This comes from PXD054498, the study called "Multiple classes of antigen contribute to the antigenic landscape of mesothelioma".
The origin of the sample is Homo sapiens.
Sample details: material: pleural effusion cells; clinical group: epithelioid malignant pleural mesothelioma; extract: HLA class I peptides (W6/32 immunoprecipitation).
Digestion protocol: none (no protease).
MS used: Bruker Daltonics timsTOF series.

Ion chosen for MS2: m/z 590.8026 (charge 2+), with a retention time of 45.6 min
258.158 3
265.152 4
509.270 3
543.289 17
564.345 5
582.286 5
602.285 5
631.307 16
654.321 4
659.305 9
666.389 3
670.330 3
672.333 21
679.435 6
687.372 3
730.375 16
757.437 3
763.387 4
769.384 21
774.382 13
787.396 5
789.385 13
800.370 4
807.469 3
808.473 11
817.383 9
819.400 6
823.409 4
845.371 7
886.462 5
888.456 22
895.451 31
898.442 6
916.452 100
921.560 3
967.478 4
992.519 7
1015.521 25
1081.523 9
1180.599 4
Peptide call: VWKEEPFVF (prob. 99%)
Mods: none
Calculated monoisotopic mass: 1179.5964 Da
Share of listed intensity explained: 63%
Backbone bonds with an ion: 7 of 8
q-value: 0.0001
From protein: 1-phosphatidylinositol 4,5-bisphosphate phosphodiesterase beta-2 (PLCB2, Q00722)
Neutral mass: 1179.591 Da
Stretches of unproven order: K3-E4
Ions assigned: 265.152: y2, 509.270: y4, 895.451: y7, 1081.523: y8, 543.289: b4, 672.333: b5, 769.384: b6, 916.452: b7, 1015.521: b8, 654.321: b5-H2O, 898.442: b7-H2O, 258.158: a2, 888.456: a7, 582.286: p-NH3 2+, 1180.599: p